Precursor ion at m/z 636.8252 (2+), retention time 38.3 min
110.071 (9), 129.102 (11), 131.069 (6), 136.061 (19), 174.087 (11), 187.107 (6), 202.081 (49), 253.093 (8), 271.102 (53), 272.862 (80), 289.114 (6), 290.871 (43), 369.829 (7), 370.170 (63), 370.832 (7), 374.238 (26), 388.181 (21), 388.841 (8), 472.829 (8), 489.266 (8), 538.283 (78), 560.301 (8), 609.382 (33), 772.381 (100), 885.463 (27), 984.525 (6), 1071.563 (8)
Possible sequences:
  NSSVIPDAN[Deamidated]GGLK, 99%
Elemental formula: C53H89N15O21 | Precursor error: +0.1 ppm | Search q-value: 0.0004 | Protein match: rDNA transcriptional regulator POL5 (POL5, P39985) | Taxon: Saccharomyces cerevisiae | Precursor neutral mass: 1271.636 Da | Order not shown by the fragments: N1-S2, P6-D7, G10-K13
Matched peaks: {"129.10": "y1-H2O", "174.09": "a2", "187.11": "SV internal", "202.08": "b2", "271.10": "b3-H2O", "289.11": "b3", "370.17": "b4-H2O", "374.24": "y4", "388.18": "b4", "489.27": "y5", "560.30": "y6", "772.38": "y8", "885.46": "y9", "984.53": "y10", "1071.56": "y11"}

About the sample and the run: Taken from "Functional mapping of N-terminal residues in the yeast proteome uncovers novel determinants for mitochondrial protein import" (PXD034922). The sample analysed here came from Saccharomyces cerevisiae. Recorded for this sample: strain: BY4741; material: cells; genotype: NAT3-protein A tagged; treatment: bait Nat3p (NatB); extract: IgG affinity purification of translating ribosomes (sel-TRAP). For digestion, trypsin was used. Spectra were acquired by HCD fragmentation; the instrument was Q Exactive.